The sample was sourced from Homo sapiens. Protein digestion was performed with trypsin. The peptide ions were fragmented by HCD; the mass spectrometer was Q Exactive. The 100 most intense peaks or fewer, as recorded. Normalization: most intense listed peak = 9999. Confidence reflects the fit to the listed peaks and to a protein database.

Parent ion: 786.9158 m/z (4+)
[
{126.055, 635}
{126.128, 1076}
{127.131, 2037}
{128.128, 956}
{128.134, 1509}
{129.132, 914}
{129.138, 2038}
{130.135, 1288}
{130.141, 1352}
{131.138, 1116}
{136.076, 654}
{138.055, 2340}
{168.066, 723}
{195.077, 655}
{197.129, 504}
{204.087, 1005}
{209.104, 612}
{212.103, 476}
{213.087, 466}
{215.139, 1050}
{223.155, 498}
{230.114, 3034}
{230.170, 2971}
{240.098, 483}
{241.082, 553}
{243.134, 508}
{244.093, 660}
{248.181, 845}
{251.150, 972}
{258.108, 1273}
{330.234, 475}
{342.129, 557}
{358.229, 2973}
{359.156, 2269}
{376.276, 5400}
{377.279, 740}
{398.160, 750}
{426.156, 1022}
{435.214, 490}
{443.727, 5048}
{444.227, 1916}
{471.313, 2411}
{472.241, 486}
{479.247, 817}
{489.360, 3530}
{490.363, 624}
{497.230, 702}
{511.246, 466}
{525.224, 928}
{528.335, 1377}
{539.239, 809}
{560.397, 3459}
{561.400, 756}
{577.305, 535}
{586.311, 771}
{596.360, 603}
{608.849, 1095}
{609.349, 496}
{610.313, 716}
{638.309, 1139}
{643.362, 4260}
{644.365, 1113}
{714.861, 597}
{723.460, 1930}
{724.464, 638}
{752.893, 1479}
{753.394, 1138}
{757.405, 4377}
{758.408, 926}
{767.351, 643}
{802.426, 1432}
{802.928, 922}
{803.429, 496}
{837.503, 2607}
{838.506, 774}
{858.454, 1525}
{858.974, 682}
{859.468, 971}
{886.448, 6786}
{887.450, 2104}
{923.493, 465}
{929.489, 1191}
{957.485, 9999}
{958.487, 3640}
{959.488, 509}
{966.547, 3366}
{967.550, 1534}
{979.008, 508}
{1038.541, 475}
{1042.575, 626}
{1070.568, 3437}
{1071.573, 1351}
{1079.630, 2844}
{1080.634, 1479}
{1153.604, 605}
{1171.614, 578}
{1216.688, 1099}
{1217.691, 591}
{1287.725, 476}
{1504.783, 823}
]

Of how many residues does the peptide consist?
24 residues in total.

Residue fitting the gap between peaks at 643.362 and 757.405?
Taking the difference yields 114.043, in agreement with asparagine (N), residue mass 114.043.

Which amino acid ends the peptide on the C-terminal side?
It is lysine (K).

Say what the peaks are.
126.128 [tag reporter], 127.131 [tag reporter], 128.128 [tag reporter], 128.134 [tag reporter], 129.132 [tag reporter], 129.138 [tag reporter], 130.135 [tag reporter], 130.141 [tag reporter], 131.138 [tag reporter], 136.076 [imm(Y)], 197.129 [int IT-H2O], 209.104 [int AH], 212.103 [int TQ-H2O], 215.139 [int IT], 223.155 [int HL-CO], 230.114 [int TQ], 230.170 [cleaved tag], 240.098 [int QE-H2O], 243.134 [int EI], 244.093 [int NE], 251.150 [int HL], 258.108 [int QE], 330.234 [a1+], 358.229 [b1+], 359.156 [int TQE], 376.276 [y1+], 377.279 [y1+ iso1], 426.156 [int GC(cam)AH], 471.313 [b2+], 472.241 [int ITQE], 489.360 [y2+], 490.363 [y2+ iso1], 528.335 [b3+], 560.397 [y3+], 561.400 [y3+ iso1], 608.849 [y8++], 609.349 [y8++ iso1], 643.362 [b4+], 644.365 [b4+ iso1], 723.460 [y4+], 724.464 [y4+ iso1], 752.893 [y11++], 753.394 [y11++ iso1], 757.405 [b5+], 758.408 [b5+ iso1], 802.426 [y12++], 802.928 [y12++ iso1], 803.429 [y12++ iso2], 837.503 [y5+], 838.506 [y5+ iso1], 858.454 [a6+], 858.974 [y13++], 859.468 [y13++ iso1], 886.448 [b6+], 887.450 [b6+ iso1], 923.493 [y14++], 929.489 [a7+], 957.485 [b7+], 958.487 [b7+ iso1], 959.488 [b7+ iso2], 966.547 [y6+], 967.550 [y6+ iso1], 979.008 [y15-NH3++], 1042.575 [a8+], 1070.568 [b8+], 1071.573 [b8+ iso1], 1079.630 [y7+], 1080.634 [y7+ iso1], 1153.604 [b9-H2O+], 1171.614 [b9+], 1216.688 [y8+], 1217.691 [y8+ iso1], 1287.725 [y9+], 1504.783 [y11+]

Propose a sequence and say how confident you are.
(tmt)-QLGDNEAITQEIVGC(cam)AHLENYALK(tmt)
Reliability: near certain

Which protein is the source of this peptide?
Vacuolar protein sorting-associated protein VTA1 homolog (VTA1, Q9NP79), residues 73 to 96.

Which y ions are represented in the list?
y1, y2, y3, y4, y5, y6, y7, y8, y9, y11, y12, y13 and y14.

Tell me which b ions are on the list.
b1, b2, b3, b4, b5, b6, b7, b8 and b9.

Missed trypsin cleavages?
No missed sites.